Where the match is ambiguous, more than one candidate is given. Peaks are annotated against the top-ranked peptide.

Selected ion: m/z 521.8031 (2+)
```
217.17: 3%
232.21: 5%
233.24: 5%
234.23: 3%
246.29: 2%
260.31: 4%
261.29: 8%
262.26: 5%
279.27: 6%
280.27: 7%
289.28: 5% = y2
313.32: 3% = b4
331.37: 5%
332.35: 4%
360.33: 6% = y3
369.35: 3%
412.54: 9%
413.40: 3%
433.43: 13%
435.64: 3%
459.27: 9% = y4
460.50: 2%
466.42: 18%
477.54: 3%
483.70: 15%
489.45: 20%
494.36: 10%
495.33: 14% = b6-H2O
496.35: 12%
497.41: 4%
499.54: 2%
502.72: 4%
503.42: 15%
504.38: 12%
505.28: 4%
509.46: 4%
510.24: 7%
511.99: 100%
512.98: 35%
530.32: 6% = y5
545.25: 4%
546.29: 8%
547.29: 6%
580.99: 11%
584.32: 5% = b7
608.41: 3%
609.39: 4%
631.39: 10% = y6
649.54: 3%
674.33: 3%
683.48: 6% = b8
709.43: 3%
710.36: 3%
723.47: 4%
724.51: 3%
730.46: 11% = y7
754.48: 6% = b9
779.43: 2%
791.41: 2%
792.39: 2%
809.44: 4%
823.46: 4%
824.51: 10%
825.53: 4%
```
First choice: GAAIVTAVANR (prob. 99%)
PTMs: none | Molecular formula: C44H79N15O14 | Mass error: -1.4 ppm | Bonds covered: 6 of 10 | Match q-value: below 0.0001 | Order not fixed by the main ion series: G1-I4, N10-R11

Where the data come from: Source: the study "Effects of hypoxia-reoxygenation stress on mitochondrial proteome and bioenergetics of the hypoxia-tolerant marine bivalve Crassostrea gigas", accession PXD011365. The sample was prepared from Magallana gigas. Recorded for this sample: material: gill mitochondria; extract: phosphoprotein-enriched mitochondrial proteins. Protein digestion was performed with trypsin. The fragment scans are low resolution (about ±0.5 m/z).